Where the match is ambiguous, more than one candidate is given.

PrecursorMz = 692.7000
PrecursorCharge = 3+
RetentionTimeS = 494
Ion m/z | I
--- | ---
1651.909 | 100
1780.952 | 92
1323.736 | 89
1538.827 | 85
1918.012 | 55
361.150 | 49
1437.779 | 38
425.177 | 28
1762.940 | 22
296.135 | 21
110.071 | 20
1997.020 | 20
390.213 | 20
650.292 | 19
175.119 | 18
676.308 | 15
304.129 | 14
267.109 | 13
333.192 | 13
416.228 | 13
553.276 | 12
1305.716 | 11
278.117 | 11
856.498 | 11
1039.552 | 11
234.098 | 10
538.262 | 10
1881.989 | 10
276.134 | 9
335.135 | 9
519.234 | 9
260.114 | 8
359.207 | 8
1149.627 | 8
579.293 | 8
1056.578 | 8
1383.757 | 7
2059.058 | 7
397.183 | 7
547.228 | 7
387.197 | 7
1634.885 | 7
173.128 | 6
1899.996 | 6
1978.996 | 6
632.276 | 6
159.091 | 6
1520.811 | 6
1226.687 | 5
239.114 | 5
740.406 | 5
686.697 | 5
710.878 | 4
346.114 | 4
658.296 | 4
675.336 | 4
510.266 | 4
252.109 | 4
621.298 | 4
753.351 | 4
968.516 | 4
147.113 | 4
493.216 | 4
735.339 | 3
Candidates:
1) GTHELTNPGIAEVTIRPDR | 99%
Chemical formula: C88H146N28O30
Error: +1.1 ppm
Share of listed intensity explained: 68%
Cleavages seen: 11 of 18
Precursor neutral mass: 2075.078 Da
Order taken from the database: G1-T2, G9-I10, A11-E12, V13-R16, P17-D18
Ions assigned:
110.071	immonium H
175.119	y1
239.114	int. TH
267.109	int. HE
296.135	b3
387.197	y3
397.183	a4
425.177	b4
510.266	a5
538.262	b5
621.298	b6-H2O
686.697	p-H2O^3
710.878	y13-NH3^2
735.339	b7-H2O
740.406	y6-NH3
753.351	b7
856.498	y7
968.516	y8-NH3
1039.552	y9-NH3
1056.578	y9
1226.687	y11
1305.716	y12-H2O
1323.736	y12
1437.779	y13
1520.811	y14-H2O
1538.827	y14
1634.885	y15-NH3
1651.909	y15
1762.940	y16-H2O
1780.952	y16
1899.996	y17-H2O
1918.012	y17

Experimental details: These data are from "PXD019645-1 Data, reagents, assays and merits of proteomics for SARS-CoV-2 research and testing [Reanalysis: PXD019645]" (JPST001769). Proteolysis: trypsin. The instrument used was Orbitrap Fusion Lumos.